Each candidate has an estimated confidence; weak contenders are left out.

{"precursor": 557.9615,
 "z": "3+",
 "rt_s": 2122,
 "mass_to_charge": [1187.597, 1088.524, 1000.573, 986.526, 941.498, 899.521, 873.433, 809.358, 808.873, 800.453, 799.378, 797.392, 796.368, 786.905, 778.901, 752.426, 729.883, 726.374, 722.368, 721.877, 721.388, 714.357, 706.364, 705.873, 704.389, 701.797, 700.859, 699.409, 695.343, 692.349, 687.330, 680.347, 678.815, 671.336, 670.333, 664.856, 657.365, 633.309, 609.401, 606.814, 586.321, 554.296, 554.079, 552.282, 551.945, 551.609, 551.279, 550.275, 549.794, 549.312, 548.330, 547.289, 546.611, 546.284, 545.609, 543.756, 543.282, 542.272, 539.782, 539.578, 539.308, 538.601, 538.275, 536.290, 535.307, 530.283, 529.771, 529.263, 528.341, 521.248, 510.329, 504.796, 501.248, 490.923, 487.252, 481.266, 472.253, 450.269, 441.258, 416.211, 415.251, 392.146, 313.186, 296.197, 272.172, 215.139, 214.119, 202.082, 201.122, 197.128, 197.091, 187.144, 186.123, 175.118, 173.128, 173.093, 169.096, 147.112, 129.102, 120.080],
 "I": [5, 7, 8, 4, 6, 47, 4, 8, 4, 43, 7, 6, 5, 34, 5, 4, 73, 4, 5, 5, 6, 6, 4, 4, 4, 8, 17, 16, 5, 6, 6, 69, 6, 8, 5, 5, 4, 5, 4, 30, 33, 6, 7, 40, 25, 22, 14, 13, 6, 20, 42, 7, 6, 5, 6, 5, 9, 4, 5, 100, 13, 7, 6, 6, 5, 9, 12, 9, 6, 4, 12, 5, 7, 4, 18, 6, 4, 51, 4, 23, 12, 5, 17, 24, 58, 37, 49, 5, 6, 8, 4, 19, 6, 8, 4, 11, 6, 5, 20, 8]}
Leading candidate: VNVFLRQQWNDPR 0.99
Calculated mass: 1670.8641 Da | Precursor mass error: -0.9 ppm | Bonds covered: 9 of 12 | Order taken from the database: R6-Q8, N10-D11
Marked peaks: 175.118 -> y1, 272.172 -> y2, 501.248 -> y4, 687.330 -> y5, 550.275 -> y8++, 606.814 -> y9++, 680.347 -> y10++, 729.883 -> y11++, 786.905 -> y12++, 214.119 -> b2, 313.186 -> b3, 586.321 -> b9++, 700.859 -> b11++, 671.336 -> y10-H2O++, 197.091 -> b2-NH3, 692.349 -> b11-NH3++, 186.123 -> a2, 552.282 -> precursor-NH3+++, 120.080 -> imm F

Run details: Experimental condition: run type: standard. Ions fragmented via HCD. Material: synthetic peptides.